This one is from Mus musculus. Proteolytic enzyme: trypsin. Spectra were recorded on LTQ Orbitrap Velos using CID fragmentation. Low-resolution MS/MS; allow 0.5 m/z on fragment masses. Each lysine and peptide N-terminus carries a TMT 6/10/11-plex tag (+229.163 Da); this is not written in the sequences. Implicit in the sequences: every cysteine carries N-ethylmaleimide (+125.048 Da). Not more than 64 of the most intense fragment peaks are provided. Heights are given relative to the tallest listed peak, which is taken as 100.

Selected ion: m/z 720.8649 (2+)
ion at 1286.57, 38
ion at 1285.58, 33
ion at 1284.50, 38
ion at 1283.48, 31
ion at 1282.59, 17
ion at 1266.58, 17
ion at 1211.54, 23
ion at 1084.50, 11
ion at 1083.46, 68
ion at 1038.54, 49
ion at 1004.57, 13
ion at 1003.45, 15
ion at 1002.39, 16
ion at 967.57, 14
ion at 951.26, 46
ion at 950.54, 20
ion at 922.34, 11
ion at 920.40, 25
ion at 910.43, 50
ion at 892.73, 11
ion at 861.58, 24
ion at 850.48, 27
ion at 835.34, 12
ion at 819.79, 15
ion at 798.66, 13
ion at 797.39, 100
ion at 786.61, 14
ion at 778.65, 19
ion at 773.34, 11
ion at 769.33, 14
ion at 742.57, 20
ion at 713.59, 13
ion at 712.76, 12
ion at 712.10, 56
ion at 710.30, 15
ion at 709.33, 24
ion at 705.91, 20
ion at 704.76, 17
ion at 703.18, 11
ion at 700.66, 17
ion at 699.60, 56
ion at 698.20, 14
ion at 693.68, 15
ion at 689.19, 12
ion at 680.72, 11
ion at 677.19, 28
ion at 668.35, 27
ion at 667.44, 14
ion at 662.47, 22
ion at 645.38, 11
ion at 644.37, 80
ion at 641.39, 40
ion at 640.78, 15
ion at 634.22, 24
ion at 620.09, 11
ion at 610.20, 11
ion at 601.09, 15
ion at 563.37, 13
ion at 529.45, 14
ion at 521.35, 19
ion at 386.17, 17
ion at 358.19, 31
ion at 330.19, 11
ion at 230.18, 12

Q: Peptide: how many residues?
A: 8 residues long.

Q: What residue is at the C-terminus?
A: R = arginine.

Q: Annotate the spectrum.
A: b4 797.39, y4 644.37, y7 1083.46, prec-H2O²⁺ 712.10, b5 910.43, b6 1038.54, b1 358.19, b3 668.35, y6 920.40, b2 521.35, y2-NH3 386.17, b7 1266.58, y7 isotope 1084.50, y4 isotope 645.38, a1 330.19, y5 773.34

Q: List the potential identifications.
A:
* QYFELQCR (secure)

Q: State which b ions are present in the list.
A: b1, b2, b3, b4, b5, b6 and b7.